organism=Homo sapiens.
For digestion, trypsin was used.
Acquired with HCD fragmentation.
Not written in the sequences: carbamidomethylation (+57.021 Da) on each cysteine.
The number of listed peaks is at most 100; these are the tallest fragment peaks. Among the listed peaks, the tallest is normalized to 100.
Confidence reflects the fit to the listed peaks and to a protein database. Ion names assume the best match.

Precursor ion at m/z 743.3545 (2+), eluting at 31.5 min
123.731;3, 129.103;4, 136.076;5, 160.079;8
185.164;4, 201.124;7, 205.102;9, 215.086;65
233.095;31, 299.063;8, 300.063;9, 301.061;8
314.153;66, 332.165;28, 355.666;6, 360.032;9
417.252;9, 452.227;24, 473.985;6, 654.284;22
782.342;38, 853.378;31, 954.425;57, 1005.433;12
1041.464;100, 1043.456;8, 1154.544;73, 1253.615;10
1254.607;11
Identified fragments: {"452.227": "y3 +YNR", "654.284": "y5 +SD", "782.342": "y6 +Q", "853.378": "y7 +A", "954.425": "y8 +T", "1041.464": "y9 +S", "1154.544": "y10 +L", "1253.615": "y11 +V", "233.095": "b2 +MT", "332.165": "b3 +V", "215.086": "b2-18", "314.153": "b3-18", "205.102": "a2", "201.124": "internal-TV", "136.076": "immonium Y"}
Putative peptide: MTVLSTAQSDYNR (confidence 0.99)
Mods: none
Molecular formula: C61H100N18O23S
Error: +1.0 ppm
Cleavages seen: 8 of 12
Measured neutral mass: 1484.694 Da
Residues whose order the peaks leave open: M1-T2, S9-D10, Y11-R13